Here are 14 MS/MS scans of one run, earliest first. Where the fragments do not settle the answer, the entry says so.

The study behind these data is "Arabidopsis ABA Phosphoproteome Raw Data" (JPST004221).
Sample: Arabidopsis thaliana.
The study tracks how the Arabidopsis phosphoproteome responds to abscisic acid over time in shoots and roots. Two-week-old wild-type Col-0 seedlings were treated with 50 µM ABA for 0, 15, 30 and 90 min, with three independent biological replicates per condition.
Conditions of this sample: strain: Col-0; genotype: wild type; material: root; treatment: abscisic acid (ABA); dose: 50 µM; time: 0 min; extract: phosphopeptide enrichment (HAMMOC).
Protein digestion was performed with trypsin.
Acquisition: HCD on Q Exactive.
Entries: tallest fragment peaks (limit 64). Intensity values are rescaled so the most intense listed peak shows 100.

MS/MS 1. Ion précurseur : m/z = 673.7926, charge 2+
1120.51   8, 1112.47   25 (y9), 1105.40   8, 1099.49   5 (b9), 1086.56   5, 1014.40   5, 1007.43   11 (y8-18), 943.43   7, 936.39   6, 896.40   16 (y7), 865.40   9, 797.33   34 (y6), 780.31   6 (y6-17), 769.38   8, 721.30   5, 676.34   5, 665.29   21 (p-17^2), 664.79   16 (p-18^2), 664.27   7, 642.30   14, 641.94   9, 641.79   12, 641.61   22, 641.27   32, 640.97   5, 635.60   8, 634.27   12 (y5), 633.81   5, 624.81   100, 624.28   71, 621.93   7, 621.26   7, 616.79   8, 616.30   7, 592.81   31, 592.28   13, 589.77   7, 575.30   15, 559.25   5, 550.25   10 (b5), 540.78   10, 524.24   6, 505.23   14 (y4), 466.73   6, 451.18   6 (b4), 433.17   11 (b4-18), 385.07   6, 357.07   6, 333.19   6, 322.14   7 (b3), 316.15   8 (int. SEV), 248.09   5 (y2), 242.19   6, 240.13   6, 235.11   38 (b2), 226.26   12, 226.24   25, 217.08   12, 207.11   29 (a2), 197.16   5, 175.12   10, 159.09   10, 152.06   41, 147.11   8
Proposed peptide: YASEVYEKENN(+0.98)
Certainty: about even, 60%
Competing matches: YASEVYEKEN(+0.98)N (about even, 40%)
The doubt is over which residue is modified.

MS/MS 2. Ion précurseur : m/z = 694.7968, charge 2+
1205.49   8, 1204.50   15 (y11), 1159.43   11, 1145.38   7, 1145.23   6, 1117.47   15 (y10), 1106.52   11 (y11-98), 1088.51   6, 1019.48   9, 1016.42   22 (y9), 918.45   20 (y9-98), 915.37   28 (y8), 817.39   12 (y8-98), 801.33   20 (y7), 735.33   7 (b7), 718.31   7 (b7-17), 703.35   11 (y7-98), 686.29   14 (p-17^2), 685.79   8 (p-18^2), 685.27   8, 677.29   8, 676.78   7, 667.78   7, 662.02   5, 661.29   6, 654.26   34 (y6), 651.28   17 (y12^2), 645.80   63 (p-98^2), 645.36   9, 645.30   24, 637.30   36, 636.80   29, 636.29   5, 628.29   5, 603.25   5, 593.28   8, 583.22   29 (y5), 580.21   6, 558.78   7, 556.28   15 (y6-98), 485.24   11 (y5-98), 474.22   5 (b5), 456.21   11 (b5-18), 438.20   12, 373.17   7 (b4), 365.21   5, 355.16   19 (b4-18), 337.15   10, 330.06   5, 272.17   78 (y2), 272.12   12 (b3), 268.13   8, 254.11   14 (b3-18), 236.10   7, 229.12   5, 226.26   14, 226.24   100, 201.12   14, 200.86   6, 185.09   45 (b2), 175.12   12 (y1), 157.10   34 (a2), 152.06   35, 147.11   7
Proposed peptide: SPSTTNFAGSS(+79.97)PR
Certainty: highly likely, 95%
Elemental formula: C54H86N17O24P
Calculated mass: 1387.5769 Da
Precursor error: +1.5 ppm
Bonds covered: 10 of 12

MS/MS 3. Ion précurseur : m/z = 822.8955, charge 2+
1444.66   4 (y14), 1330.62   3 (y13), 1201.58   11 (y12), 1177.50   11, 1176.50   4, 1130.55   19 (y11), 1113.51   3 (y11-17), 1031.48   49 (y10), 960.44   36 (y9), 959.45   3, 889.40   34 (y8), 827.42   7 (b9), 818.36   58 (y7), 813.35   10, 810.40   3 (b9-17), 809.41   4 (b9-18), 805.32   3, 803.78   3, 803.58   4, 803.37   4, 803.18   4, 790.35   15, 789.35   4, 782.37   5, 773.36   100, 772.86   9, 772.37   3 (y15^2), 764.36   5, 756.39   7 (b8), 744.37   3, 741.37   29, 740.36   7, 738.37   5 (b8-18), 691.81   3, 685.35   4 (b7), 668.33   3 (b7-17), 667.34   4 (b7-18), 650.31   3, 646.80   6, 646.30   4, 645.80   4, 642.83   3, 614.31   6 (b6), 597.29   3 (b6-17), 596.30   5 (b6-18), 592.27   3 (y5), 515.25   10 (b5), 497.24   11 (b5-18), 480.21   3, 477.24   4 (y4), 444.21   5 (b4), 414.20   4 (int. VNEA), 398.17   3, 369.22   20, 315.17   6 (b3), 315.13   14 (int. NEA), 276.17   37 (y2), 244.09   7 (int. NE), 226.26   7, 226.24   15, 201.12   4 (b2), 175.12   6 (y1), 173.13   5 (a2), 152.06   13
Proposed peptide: TVNEAVAAAPEN(+0.98)SNTR
Certainty: about even, 50%
Competing matches: TVNEAVAAAPENSN(+0.98)TR (about even, 45%)
The doubt is over which residue is modified.

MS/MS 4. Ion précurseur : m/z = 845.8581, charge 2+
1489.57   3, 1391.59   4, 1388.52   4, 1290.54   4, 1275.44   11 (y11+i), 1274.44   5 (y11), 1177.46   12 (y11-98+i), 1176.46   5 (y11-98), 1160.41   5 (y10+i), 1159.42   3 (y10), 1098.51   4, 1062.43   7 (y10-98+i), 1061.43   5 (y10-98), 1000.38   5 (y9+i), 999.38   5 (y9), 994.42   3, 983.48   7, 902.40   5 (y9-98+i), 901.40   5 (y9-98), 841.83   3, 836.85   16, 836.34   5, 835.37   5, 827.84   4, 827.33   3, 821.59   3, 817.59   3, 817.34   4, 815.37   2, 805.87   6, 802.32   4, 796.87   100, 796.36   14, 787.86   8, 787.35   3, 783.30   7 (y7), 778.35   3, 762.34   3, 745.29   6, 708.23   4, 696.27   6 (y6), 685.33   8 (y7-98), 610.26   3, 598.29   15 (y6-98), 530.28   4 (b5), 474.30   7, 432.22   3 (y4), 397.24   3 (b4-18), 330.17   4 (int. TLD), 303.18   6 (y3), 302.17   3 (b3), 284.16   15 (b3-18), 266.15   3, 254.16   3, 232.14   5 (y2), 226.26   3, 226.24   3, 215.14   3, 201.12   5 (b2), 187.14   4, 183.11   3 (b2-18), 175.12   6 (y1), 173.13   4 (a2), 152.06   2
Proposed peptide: VTTLDC(+57.02)SESPS(+79.97)EAGR isolated at M+2
Certainty: highly likely, 85%
Competing matches: another sequence or form (less likely, 15%)
Elemental formula: C63H106N19O31PS
Calculated mass: 1687.6760 Da
Bonds covered: 11 of 14

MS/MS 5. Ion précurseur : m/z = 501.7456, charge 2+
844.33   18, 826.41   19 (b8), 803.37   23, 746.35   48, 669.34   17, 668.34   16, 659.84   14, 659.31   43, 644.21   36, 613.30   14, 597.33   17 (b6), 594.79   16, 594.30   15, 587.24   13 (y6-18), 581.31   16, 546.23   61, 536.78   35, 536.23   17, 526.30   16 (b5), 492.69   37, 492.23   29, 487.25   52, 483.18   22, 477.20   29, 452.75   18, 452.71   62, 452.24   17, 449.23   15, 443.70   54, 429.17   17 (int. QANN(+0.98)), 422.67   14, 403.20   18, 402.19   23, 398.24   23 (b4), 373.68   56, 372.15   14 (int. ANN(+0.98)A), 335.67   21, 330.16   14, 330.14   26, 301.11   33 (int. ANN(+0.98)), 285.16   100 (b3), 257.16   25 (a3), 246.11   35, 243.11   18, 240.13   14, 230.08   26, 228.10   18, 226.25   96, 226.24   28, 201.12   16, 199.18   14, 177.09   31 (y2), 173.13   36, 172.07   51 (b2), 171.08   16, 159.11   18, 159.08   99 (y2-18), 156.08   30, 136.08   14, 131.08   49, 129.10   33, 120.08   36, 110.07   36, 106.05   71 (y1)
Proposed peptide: NGLLQANN(+0.98)AS
Certainty: about even, 60%
Competing matches: NGLLQAN(+0.98)NAS (less likely, 35%)
The doubt is over which residue is modified.

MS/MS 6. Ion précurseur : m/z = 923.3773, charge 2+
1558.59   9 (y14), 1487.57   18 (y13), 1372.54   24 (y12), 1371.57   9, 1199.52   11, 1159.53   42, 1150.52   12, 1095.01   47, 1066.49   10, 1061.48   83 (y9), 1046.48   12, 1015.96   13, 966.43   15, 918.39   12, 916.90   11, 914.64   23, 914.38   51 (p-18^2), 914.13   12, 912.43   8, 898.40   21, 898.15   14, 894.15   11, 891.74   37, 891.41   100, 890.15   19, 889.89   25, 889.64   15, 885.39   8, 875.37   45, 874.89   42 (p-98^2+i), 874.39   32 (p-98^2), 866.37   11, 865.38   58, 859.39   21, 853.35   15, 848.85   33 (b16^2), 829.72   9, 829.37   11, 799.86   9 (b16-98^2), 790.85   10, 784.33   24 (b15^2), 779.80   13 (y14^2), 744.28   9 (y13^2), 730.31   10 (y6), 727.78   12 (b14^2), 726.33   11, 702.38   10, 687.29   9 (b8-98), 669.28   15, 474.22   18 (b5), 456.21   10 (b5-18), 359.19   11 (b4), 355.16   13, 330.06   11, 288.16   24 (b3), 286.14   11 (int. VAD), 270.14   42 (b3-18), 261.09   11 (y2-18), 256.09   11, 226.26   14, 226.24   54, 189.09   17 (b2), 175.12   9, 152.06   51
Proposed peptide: TSVADGSS(+79.97)PPHSHNIEM
Certainty: highly likely, 90%
Competing matches: TSVADGS(+79.97)SPPHSHNIEM (less likely, 5%)
The doubt is over which residue is modified.
Elemental formula: C72H113N22O31PS
Calculated mass: 1844.7400 Da
Precursor error: +0.0 ppm
Bonds covered: 9 of 16

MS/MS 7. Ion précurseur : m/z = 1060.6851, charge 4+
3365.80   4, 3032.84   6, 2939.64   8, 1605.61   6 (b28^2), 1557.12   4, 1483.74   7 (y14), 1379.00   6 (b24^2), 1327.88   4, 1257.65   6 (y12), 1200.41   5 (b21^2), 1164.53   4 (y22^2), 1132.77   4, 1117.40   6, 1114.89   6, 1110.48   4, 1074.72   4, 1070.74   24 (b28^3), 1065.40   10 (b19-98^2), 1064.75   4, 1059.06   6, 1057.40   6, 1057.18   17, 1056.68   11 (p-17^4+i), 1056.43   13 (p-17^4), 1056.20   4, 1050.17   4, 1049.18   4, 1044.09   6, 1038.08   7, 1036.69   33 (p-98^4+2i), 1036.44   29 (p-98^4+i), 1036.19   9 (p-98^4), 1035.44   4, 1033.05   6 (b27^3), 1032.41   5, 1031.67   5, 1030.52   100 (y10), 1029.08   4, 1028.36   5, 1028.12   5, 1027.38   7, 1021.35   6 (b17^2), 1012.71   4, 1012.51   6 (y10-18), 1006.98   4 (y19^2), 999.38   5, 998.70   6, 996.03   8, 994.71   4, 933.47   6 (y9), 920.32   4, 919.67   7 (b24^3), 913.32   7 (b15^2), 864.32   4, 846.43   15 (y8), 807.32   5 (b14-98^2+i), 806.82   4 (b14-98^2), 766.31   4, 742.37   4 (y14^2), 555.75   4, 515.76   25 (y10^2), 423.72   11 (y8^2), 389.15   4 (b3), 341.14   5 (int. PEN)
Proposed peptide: MQEGSDERDEQSHT(+79.97)DSEAN(+0.98)GDNKDPENIPSPGTSLSER
Certainty: highly likely, 90%
Elemental formula: C163H256N51O78PS
Calculated mass: 4238.7092 Da
Precursor error: +0.5 ppm
Bonds covered: 12 of 37

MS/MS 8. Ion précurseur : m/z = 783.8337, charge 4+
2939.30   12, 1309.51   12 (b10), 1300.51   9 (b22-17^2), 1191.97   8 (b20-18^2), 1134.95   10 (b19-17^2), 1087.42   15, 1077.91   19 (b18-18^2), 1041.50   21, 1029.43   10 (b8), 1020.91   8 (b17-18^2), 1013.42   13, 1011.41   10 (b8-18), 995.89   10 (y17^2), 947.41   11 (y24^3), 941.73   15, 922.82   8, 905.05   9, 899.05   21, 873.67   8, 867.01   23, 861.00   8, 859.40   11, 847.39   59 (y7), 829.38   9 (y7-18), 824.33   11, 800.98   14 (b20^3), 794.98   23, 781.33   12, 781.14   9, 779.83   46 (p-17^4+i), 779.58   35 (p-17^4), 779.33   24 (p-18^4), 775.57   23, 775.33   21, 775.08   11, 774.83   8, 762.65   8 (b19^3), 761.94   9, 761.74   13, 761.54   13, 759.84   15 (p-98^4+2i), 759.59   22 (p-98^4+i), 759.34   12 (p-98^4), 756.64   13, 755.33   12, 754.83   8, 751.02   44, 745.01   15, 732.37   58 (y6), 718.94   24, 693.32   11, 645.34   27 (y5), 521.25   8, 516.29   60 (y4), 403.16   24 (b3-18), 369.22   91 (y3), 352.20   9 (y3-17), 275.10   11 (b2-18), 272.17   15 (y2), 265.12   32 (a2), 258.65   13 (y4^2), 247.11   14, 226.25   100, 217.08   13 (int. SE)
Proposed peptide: EYQQQHQSLS(+79.97)N(+0.98)GHHSSENLDSEFPPR
Certainty: more likely than not, 75%
Competing matches: EYQQQHQSLS(+79.97)NGHHSSEN(+0.98)LDSEFPPR (less likely, 10%); another sequence or form (less likely, 15%)

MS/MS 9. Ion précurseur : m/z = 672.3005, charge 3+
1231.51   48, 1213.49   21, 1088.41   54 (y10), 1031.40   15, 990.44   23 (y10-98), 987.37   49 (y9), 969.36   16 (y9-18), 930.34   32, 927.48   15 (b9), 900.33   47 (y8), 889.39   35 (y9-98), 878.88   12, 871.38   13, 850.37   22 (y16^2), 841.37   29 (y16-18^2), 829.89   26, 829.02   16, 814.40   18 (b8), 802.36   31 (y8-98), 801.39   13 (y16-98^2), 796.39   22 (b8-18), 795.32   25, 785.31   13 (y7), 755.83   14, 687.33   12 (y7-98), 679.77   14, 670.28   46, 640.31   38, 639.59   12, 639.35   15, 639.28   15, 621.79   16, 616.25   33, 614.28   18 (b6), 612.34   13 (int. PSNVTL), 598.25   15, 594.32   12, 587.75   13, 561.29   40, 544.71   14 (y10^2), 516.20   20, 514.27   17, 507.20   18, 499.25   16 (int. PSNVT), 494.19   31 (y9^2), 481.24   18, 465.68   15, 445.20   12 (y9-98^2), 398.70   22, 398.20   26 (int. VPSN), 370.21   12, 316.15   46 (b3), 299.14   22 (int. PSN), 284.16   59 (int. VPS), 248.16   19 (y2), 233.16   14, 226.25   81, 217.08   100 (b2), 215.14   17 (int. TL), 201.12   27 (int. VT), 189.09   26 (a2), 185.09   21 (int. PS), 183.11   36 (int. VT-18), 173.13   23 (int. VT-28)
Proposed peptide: TDVPSNVTLTSN(+0.98)GSPS(+79.97)ETK
Certainty: more likely than not, 75%
Competing matches: another sequence or form (less likely, 25%)

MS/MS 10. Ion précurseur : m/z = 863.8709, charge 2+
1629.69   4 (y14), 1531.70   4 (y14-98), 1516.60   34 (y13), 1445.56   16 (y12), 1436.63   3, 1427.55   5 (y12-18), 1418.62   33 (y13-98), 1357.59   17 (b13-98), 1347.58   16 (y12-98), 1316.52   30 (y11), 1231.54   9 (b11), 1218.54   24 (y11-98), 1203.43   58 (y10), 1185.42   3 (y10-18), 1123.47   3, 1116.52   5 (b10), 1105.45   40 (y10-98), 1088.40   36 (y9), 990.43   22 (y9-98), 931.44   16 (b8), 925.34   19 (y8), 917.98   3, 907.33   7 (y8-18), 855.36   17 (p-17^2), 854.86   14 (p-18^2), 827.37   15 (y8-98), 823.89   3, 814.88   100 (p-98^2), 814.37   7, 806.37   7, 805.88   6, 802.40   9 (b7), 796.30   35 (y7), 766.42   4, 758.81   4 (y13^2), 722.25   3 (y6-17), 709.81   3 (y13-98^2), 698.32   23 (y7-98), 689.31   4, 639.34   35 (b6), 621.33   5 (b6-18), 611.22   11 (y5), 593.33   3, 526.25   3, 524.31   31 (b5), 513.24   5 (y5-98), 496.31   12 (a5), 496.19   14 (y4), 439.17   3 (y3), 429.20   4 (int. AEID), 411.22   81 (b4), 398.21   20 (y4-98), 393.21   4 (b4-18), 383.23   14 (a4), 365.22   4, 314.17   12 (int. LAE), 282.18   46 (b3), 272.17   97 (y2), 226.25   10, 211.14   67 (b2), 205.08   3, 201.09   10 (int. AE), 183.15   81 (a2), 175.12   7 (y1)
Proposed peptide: PLAEIDYEGQDGS(+79.97)PR
Certainty: almost certain, 99%
Elemental formula: C70H108N19O30P
Calculated mass: 1725.7247 Da
Precursor error: +1.5 ppm
Bonds covered: 13 of 14

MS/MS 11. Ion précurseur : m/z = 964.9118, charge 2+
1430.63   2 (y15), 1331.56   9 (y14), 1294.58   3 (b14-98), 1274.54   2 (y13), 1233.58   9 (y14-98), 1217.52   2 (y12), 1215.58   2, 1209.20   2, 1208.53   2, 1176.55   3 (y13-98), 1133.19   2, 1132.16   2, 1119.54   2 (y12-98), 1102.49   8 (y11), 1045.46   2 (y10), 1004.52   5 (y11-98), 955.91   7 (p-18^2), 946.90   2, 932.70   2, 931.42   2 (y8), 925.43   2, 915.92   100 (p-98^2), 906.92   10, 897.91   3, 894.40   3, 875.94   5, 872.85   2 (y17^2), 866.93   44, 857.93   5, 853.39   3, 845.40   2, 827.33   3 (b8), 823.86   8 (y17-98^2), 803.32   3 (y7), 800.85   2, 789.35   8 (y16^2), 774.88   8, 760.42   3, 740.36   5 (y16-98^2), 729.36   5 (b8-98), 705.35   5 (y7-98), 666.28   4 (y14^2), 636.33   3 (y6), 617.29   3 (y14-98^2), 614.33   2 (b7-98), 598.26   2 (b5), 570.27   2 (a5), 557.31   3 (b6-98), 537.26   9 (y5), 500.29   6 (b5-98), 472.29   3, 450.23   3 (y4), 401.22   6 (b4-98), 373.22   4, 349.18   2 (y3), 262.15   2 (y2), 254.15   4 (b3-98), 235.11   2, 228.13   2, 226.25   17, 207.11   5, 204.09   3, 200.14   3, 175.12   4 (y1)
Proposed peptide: ALS(+79.97)FVGGN(+0.98)GGGKS(+79.97)VSTSSR
Certainty: highly likely, 90%
Elemental formula: C73H123N23O34P2
Calculated mass: 1927.8078 Da
Precursor error: +0.6 ppm
Bonds covered: 16 of 18

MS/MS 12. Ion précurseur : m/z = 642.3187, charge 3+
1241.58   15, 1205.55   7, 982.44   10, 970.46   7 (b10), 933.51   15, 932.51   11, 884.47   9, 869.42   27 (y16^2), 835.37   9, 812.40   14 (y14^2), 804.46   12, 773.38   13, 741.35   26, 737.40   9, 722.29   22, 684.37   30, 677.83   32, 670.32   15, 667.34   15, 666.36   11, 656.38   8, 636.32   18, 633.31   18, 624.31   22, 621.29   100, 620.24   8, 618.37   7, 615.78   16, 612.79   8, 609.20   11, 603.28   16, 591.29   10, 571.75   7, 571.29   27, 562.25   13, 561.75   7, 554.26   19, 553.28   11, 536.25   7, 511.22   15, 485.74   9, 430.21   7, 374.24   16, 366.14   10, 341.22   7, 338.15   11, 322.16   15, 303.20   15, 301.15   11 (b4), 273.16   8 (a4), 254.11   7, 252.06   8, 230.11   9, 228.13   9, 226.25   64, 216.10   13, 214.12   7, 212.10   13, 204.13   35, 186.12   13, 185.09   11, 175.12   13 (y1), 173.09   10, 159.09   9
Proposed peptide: SVGGQPVVMDSAKGS(+79.97)RIR isolated at M+1
Certainty: less likely, 15%
Competing matches: DVSFYSIKT(+79.97)GTKTLER (less likely, 10%); SVGGQPVVMDS(+79.97)AKGSRIR isolated at M+1 (less likely, 10%); another sequence or form (more likely than not, 65%)

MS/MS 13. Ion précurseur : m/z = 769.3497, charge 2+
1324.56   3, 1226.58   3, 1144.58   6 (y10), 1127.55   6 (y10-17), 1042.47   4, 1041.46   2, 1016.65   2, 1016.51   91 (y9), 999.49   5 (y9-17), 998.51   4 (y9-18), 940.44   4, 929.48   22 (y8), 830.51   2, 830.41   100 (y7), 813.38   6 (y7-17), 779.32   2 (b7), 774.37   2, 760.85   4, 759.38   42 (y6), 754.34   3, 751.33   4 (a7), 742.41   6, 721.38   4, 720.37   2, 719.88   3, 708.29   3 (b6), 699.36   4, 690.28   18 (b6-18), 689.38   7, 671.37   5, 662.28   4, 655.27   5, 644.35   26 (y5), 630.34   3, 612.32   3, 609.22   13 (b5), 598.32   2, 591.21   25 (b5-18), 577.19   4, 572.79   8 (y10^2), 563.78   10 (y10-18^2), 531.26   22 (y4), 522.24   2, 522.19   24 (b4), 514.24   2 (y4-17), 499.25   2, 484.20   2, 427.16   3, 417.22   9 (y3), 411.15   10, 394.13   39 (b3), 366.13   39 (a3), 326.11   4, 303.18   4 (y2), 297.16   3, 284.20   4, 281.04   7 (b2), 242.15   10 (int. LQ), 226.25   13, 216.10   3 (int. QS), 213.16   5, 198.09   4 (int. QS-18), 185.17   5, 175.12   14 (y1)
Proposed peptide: C(+47.98)ELQSVADLNNQR
Certainty: highly likely, 85%
Competing matches: another sequence or form (less likely, 15%)
Elemental formula: C59H100N20O26S
Calculated mass: 1536.6838 Da
Precursor error: +0.7 ppm
Bonds covered: 11 of 12

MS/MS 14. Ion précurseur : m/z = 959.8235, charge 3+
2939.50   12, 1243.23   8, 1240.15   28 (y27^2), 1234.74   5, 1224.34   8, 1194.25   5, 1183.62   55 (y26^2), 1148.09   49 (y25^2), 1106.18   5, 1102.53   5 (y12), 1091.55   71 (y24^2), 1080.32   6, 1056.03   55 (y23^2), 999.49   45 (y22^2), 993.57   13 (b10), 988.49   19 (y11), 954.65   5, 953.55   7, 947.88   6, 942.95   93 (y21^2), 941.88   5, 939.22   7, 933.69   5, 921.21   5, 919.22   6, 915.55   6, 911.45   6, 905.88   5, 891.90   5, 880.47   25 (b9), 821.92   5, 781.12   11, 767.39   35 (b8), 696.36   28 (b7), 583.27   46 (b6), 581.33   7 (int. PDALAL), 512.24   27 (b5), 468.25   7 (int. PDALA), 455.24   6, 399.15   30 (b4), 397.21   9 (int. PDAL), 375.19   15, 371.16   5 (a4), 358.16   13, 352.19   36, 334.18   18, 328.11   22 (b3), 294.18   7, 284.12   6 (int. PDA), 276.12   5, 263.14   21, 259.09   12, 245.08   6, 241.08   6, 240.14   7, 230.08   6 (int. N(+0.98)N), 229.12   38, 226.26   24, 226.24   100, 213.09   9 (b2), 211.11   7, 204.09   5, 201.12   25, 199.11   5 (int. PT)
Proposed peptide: DPDALALALLPIQASGGGN(+0.98)NSSGRPTGGGGR
Certainty: about even, 60%
Competing matches: DPDALALALLPIQASGGGNN(+0.98)SSGRPTGGGGR (less likely, 25%); another sequence or form (less likely, 15%)
The doubt is over which residue is modified.